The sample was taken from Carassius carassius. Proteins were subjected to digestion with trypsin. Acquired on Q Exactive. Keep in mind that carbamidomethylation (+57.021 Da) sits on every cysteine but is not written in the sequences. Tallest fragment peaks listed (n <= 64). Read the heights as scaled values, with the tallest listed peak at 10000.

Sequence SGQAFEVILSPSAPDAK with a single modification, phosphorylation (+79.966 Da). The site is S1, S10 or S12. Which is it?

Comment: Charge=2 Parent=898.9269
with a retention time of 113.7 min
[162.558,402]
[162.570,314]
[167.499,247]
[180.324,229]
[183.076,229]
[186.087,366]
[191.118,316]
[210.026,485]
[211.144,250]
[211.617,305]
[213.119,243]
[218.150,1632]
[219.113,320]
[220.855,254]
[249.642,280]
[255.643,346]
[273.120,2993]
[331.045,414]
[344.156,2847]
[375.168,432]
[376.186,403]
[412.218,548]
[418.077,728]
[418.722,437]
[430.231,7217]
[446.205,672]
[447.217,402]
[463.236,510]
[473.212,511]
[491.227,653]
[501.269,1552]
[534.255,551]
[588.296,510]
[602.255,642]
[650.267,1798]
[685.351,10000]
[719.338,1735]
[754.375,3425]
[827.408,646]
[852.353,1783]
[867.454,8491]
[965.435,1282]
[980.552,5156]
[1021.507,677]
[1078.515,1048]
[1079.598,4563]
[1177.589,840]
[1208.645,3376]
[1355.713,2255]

The site is S10: SGQAFEVILS[+79.9663]PSAPDAK. Judged by y6 at 588.296 and y7 at 685.351, the fit is to S10 and not to S12. S10 fits b3 at 273.120, b4 at 344.156 and y8 at 852.353; the alternative, S1, fails to.

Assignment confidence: 0.99
Interpreted peaks:
* 186.087 = int. GQ
* 191.118 = int. AF-CO
* 218.150 = y2
* 219.113 = int. AF
* 273.120 = b3
* 344.156 = b4
* 376.186 = int. FEV
* 412.218 = y4-H2O
* 430.231 = y4
* 473.212 = b5-H2O
* 491.227 = b5
* 501.269 = y5
* 588.296 = y6
* 602.255 = b6-H2O
* 685.351 = y7
* 719.338 = b7
* 754.375 = y8-H3PO4
* 852.353 = y8
* 867.454 = y9-H3PO4
* 965.435 = y9
* 980.552 = y10-H3PO4
* 1078.515 = y10
* 1079.598 = y11-H3PO4
* 1177.589 = y11
* 1208.645 = y12-H3PO4
* 1355.713 = y13-H3PO4